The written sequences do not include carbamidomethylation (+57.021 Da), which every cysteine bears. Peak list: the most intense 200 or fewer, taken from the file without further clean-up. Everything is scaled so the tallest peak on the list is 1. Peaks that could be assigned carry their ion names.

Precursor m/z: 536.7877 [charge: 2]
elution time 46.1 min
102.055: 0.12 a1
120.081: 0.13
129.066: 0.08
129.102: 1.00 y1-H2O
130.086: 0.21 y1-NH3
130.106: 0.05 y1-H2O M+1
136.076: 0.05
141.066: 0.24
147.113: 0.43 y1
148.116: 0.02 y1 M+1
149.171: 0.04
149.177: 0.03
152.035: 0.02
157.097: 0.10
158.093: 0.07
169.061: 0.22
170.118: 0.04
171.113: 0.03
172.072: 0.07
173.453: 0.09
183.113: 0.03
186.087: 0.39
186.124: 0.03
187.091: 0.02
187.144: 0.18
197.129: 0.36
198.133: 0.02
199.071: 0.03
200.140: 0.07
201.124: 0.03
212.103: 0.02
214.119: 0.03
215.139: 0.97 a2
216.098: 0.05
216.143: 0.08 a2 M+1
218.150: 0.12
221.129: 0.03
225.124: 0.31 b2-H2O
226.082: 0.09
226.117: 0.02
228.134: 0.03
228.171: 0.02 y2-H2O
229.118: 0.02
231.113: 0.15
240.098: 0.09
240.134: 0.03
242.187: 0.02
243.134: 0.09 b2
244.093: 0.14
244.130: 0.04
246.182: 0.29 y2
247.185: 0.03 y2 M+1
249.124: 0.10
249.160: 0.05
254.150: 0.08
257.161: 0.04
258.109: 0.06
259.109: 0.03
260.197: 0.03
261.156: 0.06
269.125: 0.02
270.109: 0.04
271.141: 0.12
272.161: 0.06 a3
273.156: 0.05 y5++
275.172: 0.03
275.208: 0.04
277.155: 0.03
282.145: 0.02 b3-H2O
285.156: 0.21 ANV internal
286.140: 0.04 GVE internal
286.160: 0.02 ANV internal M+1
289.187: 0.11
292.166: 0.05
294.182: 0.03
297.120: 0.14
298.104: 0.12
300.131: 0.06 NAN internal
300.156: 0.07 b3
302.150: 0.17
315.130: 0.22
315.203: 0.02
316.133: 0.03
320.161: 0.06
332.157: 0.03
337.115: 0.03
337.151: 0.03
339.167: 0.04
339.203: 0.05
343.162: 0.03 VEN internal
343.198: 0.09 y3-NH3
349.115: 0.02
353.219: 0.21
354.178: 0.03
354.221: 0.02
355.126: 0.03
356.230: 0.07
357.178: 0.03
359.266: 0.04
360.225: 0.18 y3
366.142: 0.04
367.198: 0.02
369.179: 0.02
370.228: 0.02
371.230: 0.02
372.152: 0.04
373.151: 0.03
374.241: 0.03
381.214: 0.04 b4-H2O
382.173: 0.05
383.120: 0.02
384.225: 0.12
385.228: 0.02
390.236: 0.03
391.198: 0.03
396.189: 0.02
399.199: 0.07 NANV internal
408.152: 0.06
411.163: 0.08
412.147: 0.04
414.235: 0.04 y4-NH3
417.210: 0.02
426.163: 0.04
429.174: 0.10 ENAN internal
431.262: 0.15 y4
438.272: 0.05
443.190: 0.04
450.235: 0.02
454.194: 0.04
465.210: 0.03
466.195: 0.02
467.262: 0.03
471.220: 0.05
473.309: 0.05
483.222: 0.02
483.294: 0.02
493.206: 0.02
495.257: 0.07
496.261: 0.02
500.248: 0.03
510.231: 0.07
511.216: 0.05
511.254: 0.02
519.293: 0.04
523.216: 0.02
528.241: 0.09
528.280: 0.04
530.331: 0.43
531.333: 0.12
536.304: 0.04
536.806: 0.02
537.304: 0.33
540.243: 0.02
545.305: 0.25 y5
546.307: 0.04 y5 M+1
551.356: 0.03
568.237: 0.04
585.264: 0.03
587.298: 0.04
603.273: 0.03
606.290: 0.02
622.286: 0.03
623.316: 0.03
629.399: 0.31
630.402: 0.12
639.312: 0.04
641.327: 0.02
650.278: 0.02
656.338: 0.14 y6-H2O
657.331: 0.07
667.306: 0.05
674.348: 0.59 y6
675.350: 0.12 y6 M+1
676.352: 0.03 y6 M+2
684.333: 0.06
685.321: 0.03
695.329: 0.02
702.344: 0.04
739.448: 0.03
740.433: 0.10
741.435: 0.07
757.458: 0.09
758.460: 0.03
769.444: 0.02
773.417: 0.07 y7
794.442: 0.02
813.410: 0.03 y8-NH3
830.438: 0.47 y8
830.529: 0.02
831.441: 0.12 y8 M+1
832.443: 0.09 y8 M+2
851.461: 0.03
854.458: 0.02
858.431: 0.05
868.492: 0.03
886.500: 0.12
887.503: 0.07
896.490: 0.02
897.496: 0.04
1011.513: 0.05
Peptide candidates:
1. ELGVENANVK, 99%
Elemental formula: C45H77N13O17 | Precursor mass error: +4.5 ppm | Cleavages seen: 8 of 9
Further peaks fit a co-eluting peptide: ANEQVGNIVK/2 at m/z 536.29, with b2 at 186.087; b3 at 315.130; y3 at 359.266; b4 at 443.190; y4 at 473.309; y5 at 530.331; y6 at 629.399; y7 at 757.458; y8 at 886.500

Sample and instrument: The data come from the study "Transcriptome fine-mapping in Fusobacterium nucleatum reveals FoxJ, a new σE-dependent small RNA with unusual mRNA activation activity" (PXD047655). The sample was prepared from Fusobacterium nucleatum subsp. nucleatum ATCC 23726. Recorded for this sample: strain: ATCC 23726; material: cells; genome: NZ_CP028109.1. Protein cleavage by trypsin. MS instrument: Orbitrap Fusion | fragmentation: HCD.